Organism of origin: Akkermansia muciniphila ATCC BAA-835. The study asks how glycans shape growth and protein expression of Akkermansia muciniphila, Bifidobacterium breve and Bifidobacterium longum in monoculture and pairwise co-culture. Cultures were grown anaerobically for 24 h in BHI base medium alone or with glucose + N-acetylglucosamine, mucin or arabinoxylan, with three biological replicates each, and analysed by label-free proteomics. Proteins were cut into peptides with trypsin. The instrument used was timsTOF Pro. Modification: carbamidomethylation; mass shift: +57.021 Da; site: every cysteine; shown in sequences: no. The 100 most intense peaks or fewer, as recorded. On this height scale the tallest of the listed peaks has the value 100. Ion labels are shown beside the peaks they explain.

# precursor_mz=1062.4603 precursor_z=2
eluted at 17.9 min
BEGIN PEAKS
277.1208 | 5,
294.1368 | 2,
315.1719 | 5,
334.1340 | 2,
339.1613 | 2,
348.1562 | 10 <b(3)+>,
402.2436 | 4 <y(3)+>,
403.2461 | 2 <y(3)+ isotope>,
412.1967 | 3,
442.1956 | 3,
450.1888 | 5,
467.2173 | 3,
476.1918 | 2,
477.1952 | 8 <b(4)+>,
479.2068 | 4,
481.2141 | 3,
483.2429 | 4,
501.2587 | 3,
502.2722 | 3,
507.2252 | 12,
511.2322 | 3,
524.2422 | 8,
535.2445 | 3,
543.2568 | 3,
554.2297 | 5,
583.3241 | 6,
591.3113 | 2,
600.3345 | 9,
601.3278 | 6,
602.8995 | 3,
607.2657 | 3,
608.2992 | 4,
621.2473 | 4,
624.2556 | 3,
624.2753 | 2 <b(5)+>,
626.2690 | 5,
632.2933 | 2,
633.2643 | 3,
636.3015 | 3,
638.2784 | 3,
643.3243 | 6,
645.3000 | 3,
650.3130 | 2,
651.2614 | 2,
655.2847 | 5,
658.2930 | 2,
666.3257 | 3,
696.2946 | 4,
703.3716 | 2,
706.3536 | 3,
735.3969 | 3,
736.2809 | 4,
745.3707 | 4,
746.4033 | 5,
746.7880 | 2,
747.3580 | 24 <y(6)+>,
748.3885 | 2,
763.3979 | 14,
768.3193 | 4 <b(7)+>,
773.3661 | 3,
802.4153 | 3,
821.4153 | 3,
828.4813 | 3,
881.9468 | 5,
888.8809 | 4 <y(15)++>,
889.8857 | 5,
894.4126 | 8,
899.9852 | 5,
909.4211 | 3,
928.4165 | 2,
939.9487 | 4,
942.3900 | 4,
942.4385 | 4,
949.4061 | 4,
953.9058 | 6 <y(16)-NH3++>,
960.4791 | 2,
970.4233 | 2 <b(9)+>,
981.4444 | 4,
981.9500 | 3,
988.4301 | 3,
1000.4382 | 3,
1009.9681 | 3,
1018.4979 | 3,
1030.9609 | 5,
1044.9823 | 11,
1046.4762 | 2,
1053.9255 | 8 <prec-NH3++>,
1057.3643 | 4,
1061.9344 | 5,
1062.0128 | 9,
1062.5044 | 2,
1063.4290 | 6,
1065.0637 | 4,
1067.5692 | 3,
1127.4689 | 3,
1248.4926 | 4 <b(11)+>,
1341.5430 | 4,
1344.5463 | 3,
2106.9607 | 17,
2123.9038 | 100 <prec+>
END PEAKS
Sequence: EAFEFGSTTDYETDELNR - 90%
Formula: C91H130N22O37 | Precursor mass error: +4.4 ppm | Taxon: Akkermansia muciniphila | Order taken from the database: E1-F3, G6-S7, D10-Y11, T13-E15, L16-R18